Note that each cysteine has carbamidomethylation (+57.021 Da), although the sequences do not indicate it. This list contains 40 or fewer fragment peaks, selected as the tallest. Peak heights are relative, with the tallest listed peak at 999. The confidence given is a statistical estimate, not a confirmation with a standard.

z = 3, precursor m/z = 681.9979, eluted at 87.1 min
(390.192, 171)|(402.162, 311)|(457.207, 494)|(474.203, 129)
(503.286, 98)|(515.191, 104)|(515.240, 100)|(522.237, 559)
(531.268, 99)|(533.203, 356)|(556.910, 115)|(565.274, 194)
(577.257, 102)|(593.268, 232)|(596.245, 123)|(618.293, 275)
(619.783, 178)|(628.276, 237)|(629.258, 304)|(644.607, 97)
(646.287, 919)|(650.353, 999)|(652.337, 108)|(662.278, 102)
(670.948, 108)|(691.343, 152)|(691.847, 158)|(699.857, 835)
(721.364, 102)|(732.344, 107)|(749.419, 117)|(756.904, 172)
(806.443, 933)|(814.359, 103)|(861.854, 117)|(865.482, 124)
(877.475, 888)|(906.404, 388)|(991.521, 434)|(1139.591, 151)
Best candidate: ATNDMIPYFNAGVFLENK
Estimated confidence: 99%
Modifications: none
Monoisotopic mass: 2042.9772 Da
Precursor error: -2.6 ppm
Intensity explained: 75%
Bond coverage: 10 of 17
Measured neutral mass: 2042.972 Da
Stretches of unproven order: A1-D4, P7-Y8, L15-K18
Explained peaks:
(390.192, 171) <?>|(402.162, 311) <b4>|(457.207, 494) <?>|(474.203, 129) <internal NDMI>
(503.286, 98) <y4>|(515.191, 104) <b5-18>|(515.240, 100) <?>|(522.237, 559) <internal PYFN>
(531.268, 99) <?>|(533.203, 356) <b5>|(556.910, 115) <?>|(565.274, 194) <?>
(577.257, 102) <?>|(593.268, 232) <internal PYFNA>|(596.245, 123) <?>|(618.293, 275) <a6>
(619.783, 178) <?>|(628.276, 237) <b6-18>|(629.258, 304) <b6-17>|(644.607, 97) <?>
(646.287, 919) <b6>|(650.353, 999) <y5>|(652.337, 108) <?>|(662.278, 102) <?>
(670.948, 108) <?>|(691.343, 152) <y12-17^2>|(691.847, 158) <y12-17^2 13C>|(699.857, 835) <y12^2>
(721.364, 102) <?>|(732.344, 107) <?>|(749.419, 117) <y6>|(756.904, 172) <?>
(806.443, 933) <y7>|(814.359, 103) <?>|(861.854, 117) <?>|(865.482, 124) <?>
(877.475, 888) <y8>|(906.404, 388) <b8>|(991.521, 434) <y9>|(1139.591, 151) <?>

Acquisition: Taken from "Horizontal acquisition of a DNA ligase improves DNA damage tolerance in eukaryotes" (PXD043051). Material from Adineta vaga was analysed. Sample details: material: whole animal soluble protein extract. Proteins were proteolysed with trypsin. The mass spectrometer used for acquisition was timsTOF Pro.